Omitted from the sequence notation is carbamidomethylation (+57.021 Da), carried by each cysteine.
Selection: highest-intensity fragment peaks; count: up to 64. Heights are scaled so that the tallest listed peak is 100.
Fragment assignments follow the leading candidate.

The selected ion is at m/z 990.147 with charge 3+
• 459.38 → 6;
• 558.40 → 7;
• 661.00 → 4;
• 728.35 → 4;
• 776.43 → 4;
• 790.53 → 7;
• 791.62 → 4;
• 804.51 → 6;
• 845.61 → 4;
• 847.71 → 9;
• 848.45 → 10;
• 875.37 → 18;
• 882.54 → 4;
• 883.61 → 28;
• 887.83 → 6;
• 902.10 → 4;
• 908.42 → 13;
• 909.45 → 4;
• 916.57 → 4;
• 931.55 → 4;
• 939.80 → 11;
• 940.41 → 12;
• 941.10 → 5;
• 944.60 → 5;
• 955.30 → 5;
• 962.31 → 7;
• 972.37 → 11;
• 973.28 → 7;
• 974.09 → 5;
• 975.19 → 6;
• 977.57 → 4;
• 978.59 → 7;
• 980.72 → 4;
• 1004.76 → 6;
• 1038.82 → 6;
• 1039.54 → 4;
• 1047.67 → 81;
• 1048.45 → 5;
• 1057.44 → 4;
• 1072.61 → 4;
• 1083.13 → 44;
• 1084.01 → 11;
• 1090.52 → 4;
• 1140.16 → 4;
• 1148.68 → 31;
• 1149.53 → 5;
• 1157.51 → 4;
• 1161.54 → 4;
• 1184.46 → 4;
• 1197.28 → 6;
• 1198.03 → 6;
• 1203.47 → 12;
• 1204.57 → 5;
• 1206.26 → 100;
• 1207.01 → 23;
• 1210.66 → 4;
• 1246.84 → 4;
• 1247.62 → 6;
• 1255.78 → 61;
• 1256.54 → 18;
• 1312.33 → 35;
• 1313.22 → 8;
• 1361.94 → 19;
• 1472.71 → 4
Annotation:
459.38 → b4
790.53 → y13 2+
847.71 → y14 2+
875.37 → b8
883.61 → y15 2+
908.42 → y24 3+
940.41 → y16 2+
962.31 → b9
1047.67 → y18 2+
1083.13 → y19 2+
1090.52 → b10
1148.68 → y20 2+
1157.51 → y9
1203.47 → b11
1204.57 → b11 isotope
1206.26 → b22 2+ or y21 2+
1255.78 → y22 2+
1312.33 → y23 2+
1361.94 → y24 2+
Candidate: FVVLVDMASQIADGMAYLENENFVHR
Chance of being right: 99%
Other contenders: none found
Molecular formula: C132H202N34O40S2
Monoisotopic mass: 2967.4259 Da
Matched intensity: 64%
Bonds covered: 12 of 25
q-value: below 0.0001
Precursor neutral mass: 2967.419 Da
Residues whose order the peaks leave open: F1-V2, V5-D6, G14-Y17, L18-R26

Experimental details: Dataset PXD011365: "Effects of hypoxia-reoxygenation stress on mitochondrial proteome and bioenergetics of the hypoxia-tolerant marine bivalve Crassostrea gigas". Sampled organism(s): Magallana gigas. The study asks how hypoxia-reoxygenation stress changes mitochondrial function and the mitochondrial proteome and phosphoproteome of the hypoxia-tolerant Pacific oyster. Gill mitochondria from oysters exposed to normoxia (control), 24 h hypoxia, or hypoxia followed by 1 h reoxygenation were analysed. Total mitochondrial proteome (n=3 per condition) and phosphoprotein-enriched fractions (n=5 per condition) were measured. Sample conditions: material: gill mitochondria; extract: phosphoprotein-enriched mitochondrial proteins. Digestion protease: trypsin. Low-resolution MS/MS; allow 0.5 m/z on fragment masses.